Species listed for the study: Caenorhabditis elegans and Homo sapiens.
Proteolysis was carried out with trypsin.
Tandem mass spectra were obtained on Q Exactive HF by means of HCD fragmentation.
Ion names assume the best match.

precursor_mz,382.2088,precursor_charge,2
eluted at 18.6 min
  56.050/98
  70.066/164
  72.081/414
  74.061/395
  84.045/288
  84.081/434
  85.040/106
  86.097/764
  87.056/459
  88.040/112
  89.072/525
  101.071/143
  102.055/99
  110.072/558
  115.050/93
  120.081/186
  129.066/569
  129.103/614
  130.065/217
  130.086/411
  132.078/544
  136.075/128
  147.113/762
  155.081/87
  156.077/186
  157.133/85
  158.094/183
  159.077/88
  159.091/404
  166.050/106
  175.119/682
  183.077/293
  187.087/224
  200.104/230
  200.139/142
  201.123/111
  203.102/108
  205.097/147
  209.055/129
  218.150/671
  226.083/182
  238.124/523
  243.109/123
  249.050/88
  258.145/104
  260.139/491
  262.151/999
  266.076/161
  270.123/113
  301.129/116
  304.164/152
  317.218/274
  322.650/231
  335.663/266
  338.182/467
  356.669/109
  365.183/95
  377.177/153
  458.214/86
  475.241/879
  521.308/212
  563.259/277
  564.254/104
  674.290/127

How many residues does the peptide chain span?
It has 7 residues.

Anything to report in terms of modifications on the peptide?
No, none to report.

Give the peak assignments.
72.081 imm V; 84.045 imm Q-NH3; 84.081 imm K-NH3; 87.056 a1+; 101.071 imm Q; 120.081 imm F; 129.103 y1-H2O+; 130.086 y1-NH3+; 147.113 y1+; 200.139 y2-H2O+; 201.123 y2-NH3+; 218.150 y2+; 226.083 b2-NH3+; 243.109 b2+; 304.164 internal GFV; 317.218 y3+; 521.308 y5+

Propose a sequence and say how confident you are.
* NQGFVAK (fairly confident, 95%)

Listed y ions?
y1, y2, y3 and y5.